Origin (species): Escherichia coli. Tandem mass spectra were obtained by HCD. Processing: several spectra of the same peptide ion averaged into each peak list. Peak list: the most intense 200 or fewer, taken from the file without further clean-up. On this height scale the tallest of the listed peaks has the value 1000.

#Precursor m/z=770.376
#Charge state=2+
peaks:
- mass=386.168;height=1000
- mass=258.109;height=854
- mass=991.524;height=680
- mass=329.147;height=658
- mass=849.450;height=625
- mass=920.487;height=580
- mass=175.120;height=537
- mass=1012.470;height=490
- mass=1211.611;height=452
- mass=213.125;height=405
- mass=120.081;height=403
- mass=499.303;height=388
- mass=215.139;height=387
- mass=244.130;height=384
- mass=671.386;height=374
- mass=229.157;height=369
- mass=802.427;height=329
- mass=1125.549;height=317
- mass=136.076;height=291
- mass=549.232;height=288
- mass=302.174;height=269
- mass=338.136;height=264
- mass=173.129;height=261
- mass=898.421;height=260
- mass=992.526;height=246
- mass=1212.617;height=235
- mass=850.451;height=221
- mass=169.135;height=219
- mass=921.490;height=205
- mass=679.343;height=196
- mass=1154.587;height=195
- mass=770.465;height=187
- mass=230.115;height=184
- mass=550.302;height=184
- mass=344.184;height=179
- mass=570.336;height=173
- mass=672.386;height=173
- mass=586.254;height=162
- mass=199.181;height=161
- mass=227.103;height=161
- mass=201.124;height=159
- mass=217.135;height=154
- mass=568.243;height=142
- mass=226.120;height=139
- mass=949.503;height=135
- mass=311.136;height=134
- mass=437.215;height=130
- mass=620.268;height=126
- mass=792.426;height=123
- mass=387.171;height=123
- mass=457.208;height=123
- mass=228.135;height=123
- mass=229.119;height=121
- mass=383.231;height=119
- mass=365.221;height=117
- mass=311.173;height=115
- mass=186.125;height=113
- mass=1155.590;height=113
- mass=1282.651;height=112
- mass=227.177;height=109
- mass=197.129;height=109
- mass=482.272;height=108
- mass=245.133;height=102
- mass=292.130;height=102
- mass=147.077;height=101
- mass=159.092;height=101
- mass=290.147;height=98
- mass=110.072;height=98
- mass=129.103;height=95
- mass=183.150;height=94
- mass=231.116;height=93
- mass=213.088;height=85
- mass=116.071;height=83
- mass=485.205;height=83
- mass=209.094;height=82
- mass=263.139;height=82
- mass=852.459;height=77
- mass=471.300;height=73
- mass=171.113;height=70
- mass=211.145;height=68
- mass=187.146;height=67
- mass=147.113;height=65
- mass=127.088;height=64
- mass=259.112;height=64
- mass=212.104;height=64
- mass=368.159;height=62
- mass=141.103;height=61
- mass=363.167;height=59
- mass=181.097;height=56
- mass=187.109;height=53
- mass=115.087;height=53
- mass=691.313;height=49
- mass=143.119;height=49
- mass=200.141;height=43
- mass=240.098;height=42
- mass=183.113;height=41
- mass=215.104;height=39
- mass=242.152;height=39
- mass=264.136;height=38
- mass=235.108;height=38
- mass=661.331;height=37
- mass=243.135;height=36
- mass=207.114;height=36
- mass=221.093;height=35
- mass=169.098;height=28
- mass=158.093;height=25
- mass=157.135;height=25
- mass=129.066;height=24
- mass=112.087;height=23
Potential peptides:
1. (+43.01)-DVAGYAAGLELFDR (prob. 99%)
Modified residues: carbamylation on the N-terminus
Calculated monoisotopic mass: 1538.7365 Da
Order not shown by the fragments: D1-V2
Annotated peaks:
* 112.09 = immonium R-NH3
* 120.08 = immonium F
* 129.07 = AG internal
* 136.08 = immonium Y
* 143.12 = VA-CO internal
* 158.09 = y1-NH3
* 171.11 = VA internal
* 175.12 = y1
* 207.11 = YA-CO internal
* 215.14 = LE-CO internal
* 221.09 = GY internal
* 228.14 = VAG internal
* 230.12 = a2
* 235.11 = YA internal
* 240.10 = b2-H2O
* 242.15 = AGL internal
* 243.14 = LE internal
* 258.11 = b2
* 259.11 = b2 isotope
* 290.15 = y2
* 292.13 = AGY internal
* 311.14 = b3-H2O
* 329.15 = b3
* 363.17 = AGYA internal
* 368.16 = b4-H2O
* 386.17 = b4
* 387.17 = b4 isotope
* 437.22 = y3
* 549.23 = b5
* 550.30 = y4
* 620.27 = b6
* 661.33 = y5-H2O
* 679.34 = y5
* 691.31 = b7
* 792.43 = y6
* 849.45 = y7
* 850.45 = y7 isotope
* 920.49 = y8
* 921.49 = y8 isotope
* 991.52 = y9
* 992.53 = y9 isotope
* 1154.59 = y10
* 1155.59 = y10 isotope
* 1211.61 = y11
* 1212.62 = y11 isotope
* 1282.65 = y12